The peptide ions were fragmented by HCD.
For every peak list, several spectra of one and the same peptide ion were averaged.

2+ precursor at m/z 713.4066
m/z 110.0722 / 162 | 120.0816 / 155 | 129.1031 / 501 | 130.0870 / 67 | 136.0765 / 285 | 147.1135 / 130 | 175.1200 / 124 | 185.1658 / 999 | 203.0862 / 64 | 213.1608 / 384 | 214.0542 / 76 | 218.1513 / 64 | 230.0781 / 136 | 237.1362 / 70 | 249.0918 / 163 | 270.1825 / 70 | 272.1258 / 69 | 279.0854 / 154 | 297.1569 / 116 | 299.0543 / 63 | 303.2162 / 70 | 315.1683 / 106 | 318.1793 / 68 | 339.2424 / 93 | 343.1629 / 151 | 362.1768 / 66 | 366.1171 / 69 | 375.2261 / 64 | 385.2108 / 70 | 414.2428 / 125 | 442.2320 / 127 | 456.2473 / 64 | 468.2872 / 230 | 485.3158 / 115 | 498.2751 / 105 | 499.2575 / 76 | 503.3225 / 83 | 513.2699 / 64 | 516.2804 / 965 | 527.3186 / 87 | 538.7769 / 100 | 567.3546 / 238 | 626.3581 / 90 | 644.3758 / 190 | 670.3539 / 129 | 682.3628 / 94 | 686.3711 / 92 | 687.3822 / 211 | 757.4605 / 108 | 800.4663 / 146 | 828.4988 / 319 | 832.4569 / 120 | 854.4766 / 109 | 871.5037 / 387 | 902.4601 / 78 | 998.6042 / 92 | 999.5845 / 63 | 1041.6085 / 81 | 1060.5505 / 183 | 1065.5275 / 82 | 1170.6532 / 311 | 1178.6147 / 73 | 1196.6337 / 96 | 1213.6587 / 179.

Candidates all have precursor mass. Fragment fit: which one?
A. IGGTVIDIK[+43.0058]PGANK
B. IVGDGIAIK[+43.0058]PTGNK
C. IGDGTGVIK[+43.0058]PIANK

B, namely IVGDGIAIK[+43.0058]PTGNK. Matching the b and y ions to the spectrum gives 1 for A, 13 for B and 2 for C.

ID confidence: 0.99
Fragment ions: y1 = 147.1135, y3 = 318.1793, y5 = 516.2804, y6 = 687.3822, y7 = 800.4663, y8 = 871.5037, y10 = 1041.6085, y12 = 1213.6587, b2 = 213.1608, b3 = 270.1825, b4 = 385.2108, b5 = 442.2320, b7 = 626.3581, y1-H2O = 129.1031, y1-NH3 = 130.0870, y5-NH3 = 499.2575, y6-NH3 = 670.3539, y8-NH3 = 854.4766, y12-NH3 = 1196.6337, a2 = 185.1658, a5 = 414.2428, int. GDG = 230.0781, int. VGD = 272.1258, int. GDGI = 343.1629